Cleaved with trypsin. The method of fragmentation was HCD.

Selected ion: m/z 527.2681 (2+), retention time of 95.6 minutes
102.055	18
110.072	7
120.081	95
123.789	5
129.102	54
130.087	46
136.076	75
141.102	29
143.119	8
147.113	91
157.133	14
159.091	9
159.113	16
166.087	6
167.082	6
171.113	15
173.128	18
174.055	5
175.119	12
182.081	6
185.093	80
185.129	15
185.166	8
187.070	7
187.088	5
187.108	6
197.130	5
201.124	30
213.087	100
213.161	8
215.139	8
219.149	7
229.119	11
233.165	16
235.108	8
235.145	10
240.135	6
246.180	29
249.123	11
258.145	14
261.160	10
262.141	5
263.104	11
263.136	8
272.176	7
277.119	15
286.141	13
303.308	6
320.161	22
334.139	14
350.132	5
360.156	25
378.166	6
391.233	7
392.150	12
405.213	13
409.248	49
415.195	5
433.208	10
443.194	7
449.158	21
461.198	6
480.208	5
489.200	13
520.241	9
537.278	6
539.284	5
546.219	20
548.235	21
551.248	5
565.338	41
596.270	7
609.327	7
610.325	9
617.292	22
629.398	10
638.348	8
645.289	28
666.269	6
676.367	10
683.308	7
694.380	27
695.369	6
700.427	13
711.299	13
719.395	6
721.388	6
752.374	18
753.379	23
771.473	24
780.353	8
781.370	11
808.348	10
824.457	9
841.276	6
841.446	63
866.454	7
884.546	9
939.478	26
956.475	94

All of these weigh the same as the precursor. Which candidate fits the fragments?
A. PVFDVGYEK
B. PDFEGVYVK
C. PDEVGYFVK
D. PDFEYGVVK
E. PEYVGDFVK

B, which is PDFEGVYVK. The b and y ions that match come to 3 for A, 13 for B, 6 for C, 10 for D and 4 for E.

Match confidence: firm, 99%
Interpreted peaks: [(147.113, "y1 +K"), (246.180, "y2 +V"), (409.248, "y3 +Y"), (565.338, "y5 +GV"), (694.380, "y6 +E"), (841.446, "y7 +F"), (956.475, "y8 +D"), (213.087, "b2 +PD"), (360.156, "b3 +F"), (489.200, "b4 +E"), (546.219, "b5 +G"), (645.289, "b6 +V"), (808.348, "b7 +Y"), (129.102, "y1-H2O"), (130.087, "y1-NH3"), (391.233, "y3-H2O"), (676.367, "y6-H2O"), (185.093, "a2"), (617.292, "a6"), (780.353, "a7"), (187.070, "int. EG"), (235.108, "int. DF-CO"), (249.123, "int. FE-CO"), (263.104, "int. DF"), (277.119, "int. FE"), (286.141, "int. EGV"), (320.161, "int. GVY"), (334.139, "int. FEG"), (433.208, "int. FEGV"), (102.055, "Imm-E"), (120.081, "Imm-F"), (136.076, "Imm-Y")]